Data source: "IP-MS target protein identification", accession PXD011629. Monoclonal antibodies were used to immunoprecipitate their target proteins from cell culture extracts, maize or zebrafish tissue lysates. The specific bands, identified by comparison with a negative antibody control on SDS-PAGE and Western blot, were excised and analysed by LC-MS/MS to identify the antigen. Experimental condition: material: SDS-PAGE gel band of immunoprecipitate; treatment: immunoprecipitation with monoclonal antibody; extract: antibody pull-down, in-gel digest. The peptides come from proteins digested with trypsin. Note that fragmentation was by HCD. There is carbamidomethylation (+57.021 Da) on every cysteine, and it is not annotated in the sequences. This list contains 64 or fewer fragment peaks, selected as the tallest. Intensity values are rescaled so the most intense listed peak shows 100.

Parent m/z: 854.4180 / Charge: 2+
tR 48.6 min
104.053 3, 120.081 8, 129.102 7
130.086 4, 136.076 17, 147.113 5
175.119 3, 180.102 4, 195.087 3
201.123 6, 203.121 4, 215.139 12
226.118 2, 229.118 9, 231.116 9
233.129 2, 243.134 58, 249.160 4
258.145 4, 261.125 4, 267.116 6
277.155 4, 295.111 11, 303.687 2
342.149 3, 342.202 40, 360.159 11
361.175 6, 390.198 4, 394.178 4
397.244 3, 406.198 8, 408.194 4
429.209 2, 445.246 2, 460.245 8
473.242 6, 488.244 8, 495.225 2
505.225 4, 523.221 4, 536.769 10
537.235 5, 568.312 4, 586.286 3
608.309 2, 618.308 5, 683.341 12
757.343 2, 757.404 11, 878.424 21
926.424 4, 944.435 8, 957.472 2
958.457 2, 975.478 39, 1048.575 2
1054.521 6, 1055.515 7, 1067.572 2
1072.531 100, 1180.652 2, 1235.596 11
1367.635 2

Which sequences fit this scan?
* IEVMYPPPYLDNEK (very high, 99%)

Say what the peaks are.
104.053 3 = imm. M, 120.081 8 = unknown, 129.102 7 = y1-H2O
130.086 4 = y1-NH3, 136.076 17 = imm. Y, 147.113 5 = y1
175.119 3 = unknown, 180.102 4 = unknown, 195.087 3 = unknown
201.123 6 = internal EV-CO, 203.121 4 = internal VM-CO, 215.139 12 = a2
226.118 2 = unknown, 229.118 9 = internal EV, 231.116 9 = internal VM
233.129 2 = internal YP-CO, 243.134 58 = b2, 249.160 4 = internal YL-CO
258.145 4 = y2-H2O, 261.125 4 = internal YP, 267.116 6 = internal MY-CO
277.155 4 = internal YL, 295.111 11 = internal MY, 303.687 2 = unknown
342.149 3 = internal EVM-H2O, 342.202 40 = b3, 360.159 11 = internal EVM
361.175 6 = unknown, 390.198 4 = y3, 394.178 4 = internal VMY
397.244 3 = unknown, 406.198 8 = unknown, 408.194 4 = unknown
429.209 2 = unknown, 445.246 2 = a4, 460.245 8 = unknown
473.242 6 = b4, 488.244 8 = y8^2, 495.225 2 = unknown
505.225 4 = y4, 523.221 4 = internal EVMY, 536.769 10 = y9^2
537.235 5 = unknown, 568.312 4 = internal PPPYL, 586.286 3 = internal PPYLD
608.309 2 = unknown, 618.308 5 = y5, 683.341 12 = internal PPPYLD
757.343 2 = unknown, 757.404 11 = unknown, 878.424 21 = y7
926.424 4 = unknown, 944.435 8 = unknown, 957.472 2 = y8-H2O
958.457 2 = y8-NH3, 975.478 39 = y8, 1048.575 2 = unknown
1054.521 6 = y9-H2O, 1055.515 7 = unknown, 1067.572 2 = unknown
1072.531 100 = y9, 1180.652 2 = unknown, 1235.596 11 = y10
1367.635 2 = unknown

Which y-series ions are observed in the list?
y1, y3, y4, y5, y7, y8, y9 and y10.

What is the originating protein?
T-cell-specific surface glycoprotein CD28 (CD28, P10747, Homo sapiens), residues 114 to 127.

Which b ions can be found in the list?
b2, b3 and b4.

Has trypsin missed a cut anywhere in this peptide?
No site was missed.